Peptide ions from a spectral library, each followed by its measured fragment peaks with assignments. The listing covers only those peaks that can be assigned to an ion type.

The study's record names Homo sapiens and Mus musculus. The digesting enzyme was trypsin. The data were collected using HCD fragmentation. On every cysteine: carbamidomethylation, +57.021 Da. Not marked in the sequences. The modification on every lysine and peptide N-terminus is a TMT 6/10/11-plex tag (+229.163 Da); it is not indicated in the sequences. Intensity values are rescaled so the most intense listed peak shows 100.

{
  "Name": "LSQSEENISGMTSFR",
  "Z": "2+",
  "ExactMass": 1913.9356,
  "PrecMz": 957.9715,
  "mz": [158.092, 175.118, 230.170, 305.161, 315.259, 343.253, 430.286, 558.344, 645.373, 774.423, 785.360, 903.459, 949.464, 1017.499, 1357.602, 1572.692],
  "intensity": [7, 22, 100, 7, 24, 29, 15, 9, 8, 11, 6, 8, 18, 12, 6, 8],
  "ann": ["y1-NH3", "y1", "cleaved tag", "y2-NH3", "a1", "b1", "b2", "b3", "b4", "b5", "y7", "b6", "prec-NH3^2", "b7", "y12", "y14"]
}
Posterior probability: 99%

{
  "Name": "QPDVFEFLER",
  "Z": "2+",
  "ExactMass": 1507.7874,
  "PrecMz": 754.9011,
  "mz": [120.080, 158.092, 175.119, 213.086, 230.170, 277.118, 287.135, 312.155, 330.233, 358.228, 400.220, 424.187, 564.313, 570.307, 588.266, 669.376, 735.335, 746.387, 816.444, 840.424, 939.490, 945.484, 1054.520, 1064.555, 1092.553, 1151.567, 1205.634],
  "intensity": [21, 6, 53, 8, 73, 9, 7, 11, 70, 96, 6, 5, 30, 37, 8, 26, 7, 9, 15, 12, 53, 36, 7, 5, 19, 100, 5],
  "ann": ["imm(F)", "y1-NH3", "y1", "PD internal", "cleaved tag", "FE internal", "y2-NH3", "PDV internal", "a1", "b1", "y3-NH3", "FEF internal", "y4", "b3", "PDVFE internal", "b4", "PDVFEF internal", "prec-NH3^2", "b5", "y6", "y7", "b6", "y8", "a7", "b7", "y9", "b8"]
}
Posterior probability: 99%

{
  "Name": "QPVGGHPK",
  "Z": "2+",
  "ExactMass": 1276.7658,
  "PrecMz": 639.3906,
  "mz": [110.071, 230.169, 330.233, 358.228, 376.274, 448.229, 460.777, 473.327, 526.353, 554.350, 610.383, 611.371, 630.875, 668.395, 724.427, 777.454, 805.449, 823.495, 920.547],
  "intensity": [4, 61, 38, 69, 11, 13, 10, 100, 5, 6, 5, 8, 5, 10, 15, 13, 18, 5, 46],
  "ann": ["imm(H)", "cleaved tag", "a1", "b1", "y1", "PVGGH internal", "y7^2", "y2", "a3", "b3", "y3", "b4", "prec-NH3^2", "b5", "y5", "a6", "b6", "y6", "y7"]
}
Posterior probability: 99%

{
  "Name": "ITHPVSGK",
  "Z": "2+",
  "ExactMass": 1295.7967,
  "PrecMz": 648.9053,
  "mz": [110.071, 230.170, 239.113, 315.259, 343.254, 376.275, 426.290, 433.295, 444.301, 520.328, 553.365, 563.349, 581.360, 619.397, 716.448, 853.502, 954.549],
  "intensity": [4, 100, 6, 22, 28, 20, 5, 8, 22, 19, 12, 4, 15, 7, 55, 3, 6],
  "ann": ["imm(H)", "cleaved tag", "TH internal", "a1", "b1", "y1", "b2-H2O", "y2", "b2", "y3", "a3", "b3-H2O", "b3", "y4", "y5", "y6", "y7"]
}
Posterior probability: 99%